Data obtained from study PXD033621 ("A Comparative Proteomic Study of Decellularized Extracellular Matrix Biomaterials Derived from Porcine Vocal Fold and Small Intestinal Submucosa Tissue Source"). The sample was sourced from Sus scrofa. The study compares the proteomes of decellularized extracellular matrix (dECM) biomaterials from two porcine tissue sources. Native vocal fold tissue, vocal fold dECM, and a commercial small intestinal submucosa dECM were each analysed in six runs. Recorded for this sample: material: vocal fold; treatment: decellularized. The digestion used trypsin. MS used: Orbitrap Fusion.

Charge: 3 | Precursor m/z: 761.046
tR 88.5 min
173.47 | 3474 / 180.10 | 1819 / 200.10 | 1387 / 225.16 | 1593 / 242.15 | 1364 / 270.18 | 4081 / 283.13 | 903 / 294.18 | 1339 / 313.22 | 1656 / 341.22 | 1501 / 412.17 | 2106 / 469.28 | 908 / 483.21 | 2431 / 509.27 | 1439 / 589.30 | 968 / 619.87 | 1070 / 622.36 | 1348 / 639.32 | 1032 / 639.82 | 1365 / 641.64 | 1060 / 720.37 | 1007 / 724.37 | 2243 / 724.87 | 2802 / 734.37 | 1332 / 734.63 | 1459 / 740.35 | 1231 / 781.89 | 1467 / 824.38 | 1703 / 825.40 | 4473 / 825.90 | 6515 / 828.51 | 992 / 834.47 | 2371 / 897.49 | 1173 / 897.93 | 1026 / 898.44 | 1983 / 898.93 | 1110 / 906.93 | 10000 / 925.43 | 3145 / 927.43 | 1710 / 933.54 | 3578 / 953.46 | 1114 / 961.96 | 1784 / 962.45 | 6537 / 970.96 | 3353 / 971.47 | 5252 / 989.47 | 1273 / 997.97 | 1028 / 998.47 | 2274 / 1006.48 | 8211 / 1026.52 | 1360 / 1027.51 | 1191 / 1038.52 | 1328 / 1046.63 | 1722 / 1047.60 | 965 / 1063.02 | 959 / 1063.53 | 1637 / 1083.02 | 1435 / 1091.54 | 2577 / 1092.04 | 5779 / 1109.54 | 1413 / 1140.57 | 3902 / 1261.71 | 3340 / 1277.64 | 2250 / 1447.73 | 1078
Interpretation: VGLAQYSDGLHNEFQLNTFK
P(correct): 99%
Mods: none | Chemical formula: C103H153N27O32 | Calculated monoisotopic mass: 2280.1175 Da | Explained intensity: 66% | Cleavages seen: 15 of 19 | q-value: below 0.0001 | Observed mass: 2280.116 Da | Order not fixed by the main ion series: G9-L10, F14-Q15, N17-T18, F19-K20
Ions assigned: 200.10 internal AQ | 242.15 internal QL | 270.18 b3 | 294.18 y2 | 313.22 a4 | 341.22 b4 | 469.28 b5 | 509.27 y4 | 622.36 y5 | 639.32 y10++ | 639.82 y10++ isotope | 724.37 y12++ | 724.87 y12++ isotope | 781.89 y13++ | 825.40 y14++ | 825.90 y14++ isotope | 897.49 y7 | 897.93 y15-H2O++ | 906.93 y15++ | 961.96 y16-H2O++ | 962.45 y16-NH3++ | 970.96 y16++ | 971.47 y16++ isotope | 997.97 y17-NH3++ | 998.47 y17-NH3++ isotope | 1006.48 y17++ | 1026.52 y8 | 1063.02 y18++ | 1063.53 y18++ isotope | 1083.02 y19-NH3++ | 1091.54 y19++ | 1092.04 y19++ isotope | 1140.57 y9 | 1277.64 y10 | 1447.73 y12